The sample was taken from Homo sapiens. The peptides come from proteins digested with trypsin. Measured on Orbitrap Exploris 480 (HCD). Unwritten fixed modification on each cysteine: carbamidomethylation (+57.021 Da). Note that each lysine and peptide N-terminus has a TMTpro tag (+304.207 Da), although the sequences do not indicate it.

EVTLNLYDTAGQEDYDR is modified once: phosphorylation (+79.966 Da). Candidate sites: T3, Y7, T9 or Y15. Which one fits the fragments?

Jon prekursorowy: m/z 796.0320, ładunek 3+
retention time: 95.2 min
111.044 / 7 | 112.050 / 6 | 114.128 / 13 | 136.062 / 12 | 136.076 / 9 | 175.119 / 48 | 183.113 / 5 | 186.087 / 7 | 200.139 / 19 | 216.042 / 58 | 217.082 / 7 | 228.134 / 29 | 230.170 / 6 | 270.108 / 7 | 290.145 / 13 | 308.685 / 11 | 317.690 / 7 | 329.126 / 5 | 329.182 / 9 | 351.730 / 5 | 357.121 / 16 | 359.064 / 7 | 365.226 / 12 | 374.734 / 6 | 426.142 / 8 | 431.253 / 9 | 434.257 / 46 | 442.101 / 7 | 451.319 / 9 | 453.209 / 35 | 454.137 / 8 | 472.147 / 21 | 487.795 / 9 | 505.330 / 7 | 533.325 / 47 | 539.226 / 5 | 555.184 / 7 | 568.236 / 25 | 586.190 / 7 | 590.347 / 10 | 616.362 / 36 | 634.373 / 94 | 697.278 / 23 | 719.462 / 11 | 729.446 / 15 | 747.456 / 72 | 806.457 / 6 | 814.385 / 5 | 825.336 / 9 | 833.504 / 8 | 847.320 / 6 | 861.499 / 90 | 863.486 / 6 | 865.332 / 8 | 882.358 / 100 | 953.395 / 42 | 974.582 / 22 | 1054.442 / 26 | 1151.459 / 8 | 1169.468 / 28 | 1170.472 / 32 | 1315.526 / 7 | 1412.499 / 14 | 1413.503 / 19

The modification is placed on Y7, which gives EVTLNLY[+79.9663]DTAGQEDYDR. The fragment evidence, y9 at 1054.442 and y10 at 1169.468, agrees with Y7 but not with T9. The fragment evidence, b3 at 634.373, b4 at 747.456 and b5 at 861.499, agrees with Y7 but not with T3. Ion evidence (y3 at 453.209, y7 at 882.358 and y8 at 953.395) fits Y7, not Y15.

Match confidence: 0.99
Annotation: {"y1": 175.119, "y2": 290.145, "y3": 453.209, "y4": 568.236, "y5": 697.278, "y6": 825.336, "y7": 882.358, "y8": 953.395, "y9": 1054.442, "y10": 1169.468, "y11": 1412.499, "b1": 434.257, "b2": 533.325, "b3": 634.373, "b4": 747.456, "b5": 861.499, "b6": 974.582, "y7-NH3": 865.332, "y10-H2O": 1151.459, "b3-H2O": 616.362, "b4-H2O": 729.446, "a2": 505.330, "a4": 719.462, "a5": 833.504, "int GQ": 186.087, "int LN-CO": 200.139, "int DT": 217.082, "int LN": 228.134, "int LY[+79.9663]-CO": 329.126, "int TLN": 329.182, "int LY[+79.9663]": 357.121, "int Y[+79.9663]D": 359.064, "int LY[+79.9663]D": 472.147, "int NLY[+79.9663]D": 586.190, "imm(Y)": 136.076, "imm(Y(ph))": 216.042, "y10 M+1": 1170.472, "y11 M+1": 1413.503}